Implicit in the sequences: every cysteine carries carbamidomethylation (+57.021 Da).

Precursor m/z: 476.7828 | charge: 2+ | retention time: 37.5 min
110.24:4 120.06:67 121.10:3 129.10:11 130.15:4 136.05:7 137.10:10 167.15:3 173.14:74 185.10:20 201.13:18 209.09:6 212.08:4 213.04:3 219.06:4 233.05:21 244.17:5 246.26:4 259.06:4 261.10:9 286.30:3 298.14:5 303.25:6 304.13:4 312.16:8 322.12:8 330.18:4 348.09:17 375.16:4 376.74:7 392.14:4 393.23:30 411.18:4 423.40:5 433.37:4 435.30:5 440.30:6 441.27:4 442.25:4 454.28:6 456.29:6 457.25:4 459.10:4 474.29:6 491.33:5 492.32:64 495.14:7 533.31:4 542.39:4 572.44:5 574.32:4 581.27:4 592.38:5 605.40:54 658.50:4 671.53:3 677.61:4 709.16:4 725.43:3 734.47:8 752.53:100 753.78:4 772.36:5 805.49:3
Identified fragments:
- y1, 185.10
- y2, 322.12
- y3, 393.23
- y4, 492.32
- y5, 605.40
- y6, 752.53
- b2, 201.13
- b3, 348.09
- y1-H2O, 167.15
- y4-H2O, 474.29
- y6-H2O, 734.47
- b3-H2O, 330.18
- b5-H2O, 542.39
- a2, 173.14
- imm(F), 120.06
Peptide: SIFLVAHR[Label:13C(6)15N(4)], confident, 99%
Mods: a heavy SILAC label on R8 | Precursor mass error: -2.0 ppm | From protein: Signal peptidase complex subunit 2 (SPCS2, Q15005) | Protein positions: 138-145 | Species: Homo sapiens

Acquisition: Taxon: Homo sapiens. For digestion, trypsin was used. Which instrument and fragmentation? Orbitrap Ascend and HCD. The fragment scans are low resolution (about ±0.5 m/z).